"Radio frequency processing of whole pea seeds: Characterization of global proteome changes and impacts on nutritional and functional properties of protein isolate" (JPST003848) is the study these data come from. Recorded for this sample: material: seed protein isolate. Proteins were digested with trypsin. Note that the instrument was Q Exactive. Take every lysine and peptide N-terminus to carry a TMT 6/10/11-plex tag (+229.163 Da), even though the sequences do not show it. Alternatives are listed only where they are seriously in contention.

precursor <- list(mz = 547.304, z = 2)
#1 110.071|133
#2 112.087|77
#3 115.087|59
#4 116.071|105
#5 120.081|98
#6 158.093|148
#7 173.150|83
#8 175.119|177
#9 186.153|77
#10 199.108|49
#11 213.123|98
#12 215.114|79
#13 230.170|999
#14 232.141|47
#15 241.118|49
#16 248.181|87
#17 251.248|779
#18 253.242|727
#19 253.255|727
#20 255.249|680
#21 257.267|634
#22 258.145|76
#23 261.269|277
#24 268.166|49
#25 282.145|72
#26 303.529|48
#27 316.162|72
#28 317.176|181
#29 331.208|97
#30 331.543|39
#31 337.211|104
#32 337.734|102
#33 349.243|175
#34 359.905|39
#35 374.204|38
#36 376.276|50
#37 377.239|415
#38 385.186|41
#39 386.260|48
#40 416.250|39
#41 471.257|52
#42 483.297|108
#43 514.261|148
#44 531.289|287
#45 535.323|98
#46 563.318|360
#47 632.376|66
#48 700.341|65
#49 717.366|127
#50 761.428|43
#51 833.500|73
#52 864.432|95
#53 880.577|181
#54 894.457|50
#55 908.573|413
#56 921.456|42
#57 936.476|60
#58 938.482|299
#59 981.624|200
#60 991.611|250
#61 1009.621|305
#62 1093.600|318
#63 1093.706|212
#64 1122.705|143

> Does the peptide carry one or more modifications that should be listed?
No, none.

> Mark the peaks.
m/z 175.119: y1
m/z 232.141: y2
m/z 531.289: y5
m/z 717.366: y6
m/z 377.239: b1
m/z 563.318: b2
m/z 158.093: y1-NH3
m/z 215.114: y2-NH3
m/z 316.162: y3-NH3
m/z 514.261: y5-NH3
m/z 700.341: y6-NH3
m/z 349.243: a1
m/z 535.323: a2
m/z 632.376: a3
m/z 1093.600: precursor
m/z 385.186: internal WPT
m/z 112.087: Imm-R-NH3
m/z 120.081: Imm-F
m/z 230.170: whole tag

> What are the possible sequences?
FWPTTGR
Estimated probability: 0.99

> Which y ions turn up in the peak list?
y1, y2, y5 and y6.

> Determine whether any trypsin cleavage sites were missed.
The peptide contains none.